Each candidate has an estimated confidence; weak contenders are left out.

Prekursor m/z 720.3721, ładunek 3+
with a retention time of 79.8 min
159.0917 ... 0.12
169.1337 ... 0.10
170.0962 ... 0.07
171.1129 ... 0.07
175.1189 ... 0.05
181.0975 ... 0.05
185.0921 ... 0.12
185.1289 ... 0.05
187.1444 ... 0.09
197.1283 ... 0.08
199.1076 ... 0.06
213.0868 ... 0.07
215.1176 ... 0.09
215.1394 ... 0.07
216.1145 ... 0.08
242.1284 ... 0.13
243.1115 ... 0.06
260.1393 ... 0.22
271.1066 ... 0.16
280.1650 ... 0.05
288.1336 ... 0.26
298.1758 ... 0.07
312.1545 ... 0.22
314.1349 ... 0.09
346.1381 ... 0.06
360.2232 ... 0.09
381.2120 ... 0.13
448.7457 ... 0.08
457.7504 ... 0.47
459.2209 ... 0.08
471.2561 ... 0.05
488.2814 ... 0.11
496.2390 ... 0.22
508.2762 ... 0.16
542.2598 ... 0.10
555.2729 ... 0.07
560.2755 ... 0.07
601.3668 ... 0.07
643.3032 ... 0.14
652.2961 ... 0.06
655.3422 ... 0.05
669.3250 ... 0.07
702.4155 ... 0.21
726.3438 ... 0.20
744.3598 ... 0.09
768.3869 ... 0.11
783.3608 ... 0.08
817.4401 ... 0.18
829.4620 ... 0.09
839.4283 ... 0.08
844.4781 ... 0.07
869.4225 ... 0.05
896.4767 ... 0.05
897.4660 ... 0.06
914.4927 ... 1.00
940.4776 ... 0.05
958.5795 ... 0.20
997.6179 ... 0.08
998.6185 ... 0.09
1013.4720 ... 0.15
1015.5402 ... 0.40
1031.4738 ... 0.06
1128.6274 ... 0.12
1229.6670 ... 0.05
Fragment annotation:
- 360.22: y3 +NVK
- 488.28: y4 +Q
- 601.37: y5 +L
- 702.42: y6 +T
- 817.44: y7 +D
- 914.49: y8 +P
- 457.75: y8(2+)
- 1015.54: y9 +T
- 508.28: y9(2+)
- 1128.63: y10 +I
- 1229.67: y11 +T
- 288.13: b2 +WT
- 783.36: b7
- 1031.47: b9 +FT
- 471.26: y4-17
- 896.48: y8-18
- 897.47: y8-17
- 448.75: y8-18(2+)
- 1013.47: b9-18
- 260.14: a2
- 169.13: internal PV-28
- 171.11: internal TP-28
- 181.10: internal TP-18
- 185.09: internal PS
- 187.14: internal TI-28
- 197.13: internal PV
- 199.11: internal TP
- 213.09: internal PD
- 215.14: internal TI
- 312.15: internal PVD
- 314.13: internal TPD
- 381.21: internal PSPV
- 459.22: internal PVDF
- 496.24: internal PSPVD
- 555.27: internal PDTLQ
- 643.30: internal PSPVDF
- 159.09: imm. W
Rank 1: WTPSPVDFTITPDTLQNVK
P(correct): 99%
Alternatives: none close
Chemical formula: C99H151N23O31 | Theoretical neutral mass: 2158.0946 Da | Error: -0.1 ppm | Intensity explained: 71% | Backbone bonds with an ion: 11 of 18 | From protein: Vacuolar protein sorting-associated protein 26C (VPS26C, A0AAA9TER0) | Protein positions: 150-168 | Taxon: Bos taurus | Order not fixed by the main ion series: W1-T2, P3-D7, N17-K19

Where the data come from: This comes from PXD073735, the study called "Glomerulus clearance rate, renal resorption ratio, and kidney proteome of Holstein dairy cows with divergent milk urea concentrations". Material from Bos taurus was analysed. The sample: strain: German Holstein; material: kidney cortex and medulla; medium: total mixed ration, 15% crude protein. Protease used: trypsin. Spectrometer: Q Exactive HF.